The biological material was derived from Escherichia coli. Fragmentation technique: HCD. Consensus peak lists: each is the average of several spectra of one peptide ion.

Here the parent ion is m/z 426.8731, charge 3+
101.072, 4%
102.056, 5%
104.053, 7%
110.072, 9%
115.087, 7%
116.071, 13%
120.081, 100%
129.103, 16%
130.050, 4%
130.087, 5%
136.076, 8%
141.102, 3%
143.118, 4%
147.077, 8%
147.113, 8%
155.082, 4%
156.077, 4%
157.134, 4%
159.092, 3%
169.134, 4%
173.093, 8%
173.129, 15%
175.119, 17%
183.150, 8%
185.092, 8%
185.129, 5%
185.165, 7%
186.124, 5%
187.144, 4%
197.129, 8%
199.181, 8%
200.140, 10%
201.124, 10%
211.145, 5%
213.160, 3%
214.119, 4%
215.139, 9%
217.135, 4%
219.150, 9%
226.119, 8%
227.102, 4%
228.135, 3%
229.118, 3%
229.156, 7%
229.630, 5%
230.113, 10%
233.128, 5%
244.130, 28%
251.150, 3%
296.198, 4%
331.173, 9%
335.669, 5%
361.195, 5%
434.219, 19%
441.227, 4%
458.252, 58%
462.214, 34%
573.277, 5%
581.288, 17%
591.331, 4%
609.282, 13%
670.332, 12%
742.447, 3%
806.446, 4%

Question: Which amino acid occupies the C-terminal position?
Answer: Arginine [R].

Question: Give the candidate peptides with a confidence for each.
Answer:
  RSSMFPDPWR - confident

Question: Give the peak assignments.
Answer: 104.053 imm(M), 120.081 imm(F), 159.092 imm(W), 175.119 y1, 229.630 y3 2+, 331.173 b3, 335.669 y5 2+, 361.195 y2, 434.219 a4, 441.227 y3-NH3, 458.252 y3, 462.214 b4, 573.277 y4, 581.288 a5, 609.282 b5, 670.332 y5